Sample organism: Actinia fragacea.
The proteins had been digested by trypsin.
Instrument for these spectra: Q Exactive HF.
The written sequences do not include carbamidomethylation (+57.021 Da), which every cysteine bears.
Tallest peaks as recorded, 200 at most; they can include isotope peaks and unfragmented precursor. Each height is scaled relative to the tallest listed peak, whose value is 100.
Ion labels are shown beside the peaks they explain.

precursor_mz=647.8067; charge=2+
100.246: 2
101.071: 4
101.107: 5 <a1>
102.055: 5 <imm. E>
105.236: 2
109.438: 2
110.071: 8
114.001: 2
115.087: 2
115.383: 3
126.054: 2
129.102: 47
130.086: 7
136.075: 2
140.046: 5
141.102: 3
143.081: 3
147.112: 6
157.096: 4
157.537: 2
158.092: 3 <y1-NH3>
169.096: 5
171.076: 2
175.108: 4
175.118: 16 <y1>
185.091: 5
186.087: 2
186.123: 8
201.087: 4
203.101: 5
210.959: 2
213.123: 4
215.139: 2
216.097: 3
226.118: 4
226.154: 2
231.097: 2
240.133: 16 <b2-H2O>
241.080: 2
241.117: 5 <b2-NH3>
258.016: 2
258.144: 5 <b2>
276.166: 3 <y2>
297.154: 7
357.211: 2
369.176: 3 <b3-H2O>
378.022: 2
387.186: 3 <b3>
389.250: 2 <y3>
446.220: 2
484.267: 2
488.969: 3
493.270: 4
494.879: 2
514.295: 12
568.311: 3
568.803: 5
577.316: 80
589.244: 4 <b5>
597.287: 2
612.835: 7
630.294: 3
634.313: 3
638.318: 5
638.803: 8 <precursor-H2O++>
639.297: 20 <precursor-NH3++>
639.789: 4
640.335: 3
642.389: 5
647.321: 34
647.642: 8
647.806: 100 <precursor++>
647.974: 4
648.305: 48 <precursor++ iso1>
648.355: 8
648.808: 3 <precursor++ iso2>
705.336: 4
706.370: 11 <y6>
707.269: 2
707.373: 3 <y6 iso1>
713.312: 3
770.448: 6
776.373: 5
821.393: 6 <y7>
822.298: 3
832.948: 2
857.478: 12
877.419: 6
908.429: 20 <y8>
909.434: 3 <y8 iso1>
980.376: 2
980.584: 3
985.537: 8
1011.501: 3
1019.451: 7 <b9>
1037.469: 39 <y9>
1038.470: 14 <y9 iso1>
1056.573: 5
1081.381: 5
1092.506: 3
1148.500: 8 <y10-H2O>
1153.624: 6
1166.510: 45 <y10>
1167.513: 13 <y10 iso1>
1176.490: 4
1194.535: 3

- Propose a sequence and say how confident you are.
  KEESDESTLTR
Chance of being right: 99%
Next best: n/a

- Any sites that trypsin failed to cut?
  Yes, 1: after K1.

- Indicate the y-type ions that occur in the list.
  y1, y2, y3, y6, y7, y8, y9 and y10.

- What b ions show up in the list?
  b2, b3, b5 and b9.

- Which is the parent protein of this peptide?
  RNA-binding protein 25-like isoform X1 (LOC116309075, A0A6P8J6Q8, Actinia tenebrosa), residues 69 to 79.